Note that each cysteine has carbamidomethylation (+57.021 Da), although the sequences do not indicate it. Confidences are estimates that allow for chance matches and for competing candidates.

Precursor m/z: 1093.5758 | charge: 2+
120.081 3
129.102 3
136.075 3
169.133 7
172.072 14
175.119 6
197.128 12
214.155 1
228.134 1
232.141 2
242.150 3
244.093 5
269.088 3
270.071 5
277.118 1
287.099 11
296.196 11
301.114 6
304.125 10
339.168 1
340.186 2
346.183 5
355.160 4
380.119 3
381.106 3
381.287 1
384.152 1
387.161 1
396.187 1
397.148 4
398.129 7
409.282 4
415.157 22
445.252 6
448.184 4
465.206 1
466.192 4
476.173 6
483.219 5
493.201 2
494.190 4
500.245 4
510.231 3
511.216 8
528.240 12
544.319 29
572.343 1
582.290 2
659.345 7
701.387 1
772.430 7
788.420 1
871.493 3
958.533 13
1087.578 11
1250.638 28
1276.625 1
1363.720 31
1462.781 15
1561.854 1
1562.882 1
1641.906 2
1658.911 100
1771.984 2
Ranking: {"NGDQLPVVLYESVIDVVNGR": 0.99}
Modifications: none
Intensity explained: 86%
Cleavages seen: 18 of 19
Organism: Spodoptera frugiperda
Measured neutral mass: 2185.137 Da
Labelled peaks: y1 = 175.119, y2 = 232.141, y3 = 346.183, y4 = 445.252, y5 = 544.319, y6 = 659.345, y7 = 772.430, y8 = 871.493, y9 = 958.533, y10 = 1087.578, y11 = 1250.638, y12 = 1363.720, y13 = 1462.781, y14 = 1561.854, y15 = 1658.911, y16 = 1771.984, b2 = 172.072, b3 = 287.099, b4 = 415.157, b5 = 528.240, b3-H2O = 269.088, b3-NH3 = 270.071, b4-H2O = 397.148, b4-NH3 = 398.129, b5-H2O = 510.231, b5-NH3 = 511.216, a4 = 387.161, a5 = 500.245, int PV-CO = 169.133, int PV = 197.128, int QL-CO = 214.155, int QL = 242.150, int DQ = 244.093, int PVV = 296.196, int GDQ = 301.114, int LPVV = 409.282, int PVVLY = 572.343, int PVVLYE = 701.387, Imm-Y = 136.075

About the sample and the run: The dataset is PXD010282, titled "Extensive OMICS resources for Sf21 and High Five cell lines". Organisms in this study: Spodoptera frugiperda and Trichoplusia ni. The digesting enzyme was trypsin. Peaks come from MaxQuant's processed lists, in which most multiply charged fragments are given as 1+.